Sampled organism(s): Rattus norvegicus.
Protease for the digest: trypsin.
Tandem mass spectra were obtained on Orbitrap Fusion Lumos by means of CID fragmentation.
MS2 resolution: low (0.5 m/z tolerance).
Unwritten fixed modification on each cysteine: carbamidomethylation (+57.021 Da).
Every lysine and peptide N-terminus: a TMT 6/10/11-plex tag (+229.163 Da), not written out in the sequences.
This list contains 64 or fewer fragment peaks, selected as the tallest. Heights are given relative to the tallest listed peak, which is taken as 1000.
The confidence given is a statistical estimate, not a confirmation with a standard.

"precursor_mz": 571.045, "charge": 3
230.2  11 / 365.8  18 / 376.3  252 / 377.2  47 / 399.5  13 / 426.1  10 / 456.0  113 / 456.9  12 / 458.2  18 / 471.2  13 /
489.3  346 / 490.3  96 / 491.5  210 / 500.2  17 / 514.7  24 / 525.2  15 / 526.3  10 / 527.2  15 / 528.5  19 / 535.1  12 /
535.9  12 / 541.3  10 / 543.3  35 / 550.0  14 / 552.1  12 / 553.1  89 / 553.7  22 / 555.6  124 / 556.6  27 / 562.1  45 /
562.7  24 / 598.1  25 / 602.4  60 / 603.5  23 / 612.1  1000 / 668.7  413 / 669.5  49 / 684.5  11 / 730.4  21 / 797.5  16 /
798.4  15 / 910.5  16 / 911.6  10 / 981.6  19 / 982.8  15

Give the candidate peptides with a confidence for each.
1) LQGGVLLAQILK	near certain, 99%

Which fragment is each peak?
* 376.3 = y1
* 377.2 = y1 isotope
* 456.0 = b7^2+
* 489.3 = y2
* 490.3 = y2 isotope
* 491.5 = b8^2+
* 514.7 = y7^2+
* 555.6 = b9^2+ or y8-NH3^2+
* 602.4 = y3
* 603.5 = y3 isotope
* 612.1 = b10^2+
* 668.7 = b11^2+
* 730.4 = y4
* 797.5 = b6
* 910.5 = b7
* 911.6 = b7 isotope
* 981.6 = b8

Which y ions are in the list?
y1, y2, y3, y4 and y7.

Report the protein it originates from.
Lysosomal acid phosphatase (Acp2, P20611), residues 255 to 266.